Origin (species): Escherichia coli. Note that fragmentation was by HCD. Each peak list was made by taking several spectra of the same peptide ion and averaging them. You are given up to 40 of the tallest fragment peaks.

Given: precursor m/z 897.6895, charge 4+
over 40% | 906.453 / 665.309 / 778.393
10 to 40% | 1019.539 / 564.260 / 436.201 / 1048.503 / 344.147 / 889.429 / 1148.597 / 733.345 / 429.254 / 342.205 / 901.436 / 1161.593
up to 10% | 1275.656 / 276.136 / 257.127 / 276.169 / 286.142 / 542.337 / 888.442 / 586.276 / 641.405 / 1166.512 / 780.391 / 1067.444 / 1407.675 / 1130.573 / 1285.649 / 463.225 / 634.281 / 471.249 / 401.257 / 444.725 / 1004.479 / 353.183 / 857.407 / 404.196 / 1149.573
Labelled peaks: y2 = 276.169, y3 = 436.201, y4 = 564.260, y5 = 665.309, y6 = 778.393, y7 = 906.453, y8 = 1019.539, y10 = 1275.656, b3 = 342.205, b4 = 471.249, b5 = 586.276, b6 = 733.345, b8 = 901.436, b9 = 1048.503, b10 = 1161.593, y7-H2O = 888.442, y7-NH3 = 889.429, y7-H2O++ = 444.725, y9-NH3 = 1130.573, int QQ = 257.127, int FQ = 276.136, int VED = 344.147, int FQQ = 404.196, int PAFI = 429.254, int PAFIL = 542.337, int PAFILV = 641.405
What it could be:
* IEVEDFPAFILVDDKGN(deam)DFFQQIQLTQC(cam)TR | very high, 99%
Matched intensity: 85%
Cleavages seen: 15 of 29
Protein's organism: Escherichia coli
Residues whose order the peaks leave open: I1-V3, P7-A8, L11-F20, T29-R30